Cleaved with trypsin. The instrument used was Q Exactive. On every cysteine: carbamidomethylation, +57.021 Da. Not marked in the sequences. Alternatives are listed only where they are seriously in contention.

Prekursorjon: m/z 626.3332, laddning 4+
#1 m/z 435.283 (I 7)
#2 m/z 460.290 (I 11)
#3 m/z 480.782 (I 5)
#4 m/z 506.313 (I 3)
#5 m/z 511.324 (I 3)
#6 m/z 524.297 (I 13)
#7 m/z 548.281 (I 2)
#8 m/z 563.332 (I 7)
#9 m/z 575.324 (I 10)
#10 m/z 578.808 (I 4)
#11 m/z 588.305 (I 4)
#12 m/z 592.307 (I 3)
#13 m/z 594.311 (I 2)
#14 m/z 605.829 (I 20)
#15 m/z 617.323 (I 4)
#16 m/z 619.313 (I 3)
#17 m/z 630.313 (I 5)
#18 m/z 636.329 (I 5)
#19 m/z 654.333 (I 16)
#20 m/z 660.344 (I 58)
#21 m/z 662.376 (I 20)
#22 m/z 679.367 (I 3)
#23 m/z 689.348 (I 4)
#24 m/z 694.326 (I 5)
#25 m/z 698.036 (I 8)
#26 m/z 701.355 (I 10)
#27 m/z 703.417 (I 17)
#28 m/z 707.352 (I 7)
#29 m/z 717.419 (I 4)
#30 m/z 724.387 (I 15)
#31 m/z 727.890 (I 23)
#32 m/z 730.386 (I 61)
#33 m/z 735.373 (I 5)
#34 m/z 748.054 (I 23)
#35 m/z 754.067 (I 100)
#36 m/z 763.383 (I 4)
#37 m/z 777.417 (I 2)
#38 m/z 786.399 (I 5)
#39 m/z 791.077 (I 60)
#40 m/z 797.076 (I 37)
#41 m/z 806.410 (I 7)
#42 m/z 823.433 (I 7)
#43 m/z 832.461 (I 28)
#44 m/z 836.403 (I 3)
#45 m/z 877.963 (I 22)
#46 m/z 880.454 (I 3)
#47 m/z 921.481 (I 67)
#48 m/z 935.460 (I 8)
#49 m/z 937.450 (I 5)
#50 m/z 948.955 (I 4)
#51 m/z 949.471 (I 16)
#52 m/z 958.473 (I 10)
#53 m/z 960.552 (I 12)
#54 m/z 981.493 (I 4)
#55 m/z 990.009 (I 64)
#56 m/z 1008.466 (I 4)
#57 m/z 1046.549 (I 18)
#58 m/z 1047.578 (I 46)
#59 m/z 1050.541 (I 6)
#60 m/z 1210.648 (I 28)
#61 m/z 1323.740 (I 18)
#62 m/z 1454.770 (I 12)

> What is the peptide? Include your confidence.
IEAPIHSSNVMLYSKEKDVVSR
Confidence: 0.99

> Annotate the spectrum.
| m/z | ion |
|---|---|
| 754.067 | y20(3+) |
| 921.481 | y16(2+) |
| 990.009 | y17(2+) |
| 730.386 | y19(3+) |
| 660.344 | y17(3+) |
| 1047.578 | y9 |
| 797.076 | y21(3+) |
| 832.461 | y7 |
| 1210.648 | y10 |
| 727.890 | y12(2+) |
| 877.963 | y15(2+) |
| 662.376 | y11(2+) |
| 605.829 | y10(2+) |
| 1323.740 | y11 |
| 1046.549 | y18(2+) |
| 703.417 | y6 |
| 949.471 | b9 |
| 524.297 | y9(2+) |
| 1454.770 | y12 |
| 960.552 | y8 |
| 460.290 | y4 |
| 575.324 | y5 |
| 698.036 | y18(3+) |
| 480.782 | y8(2+) |
| 981.493 | y17-NH3(2+) |
| 763.383 | b14-NH3(2+) |
| 777.417 | y13(2+) |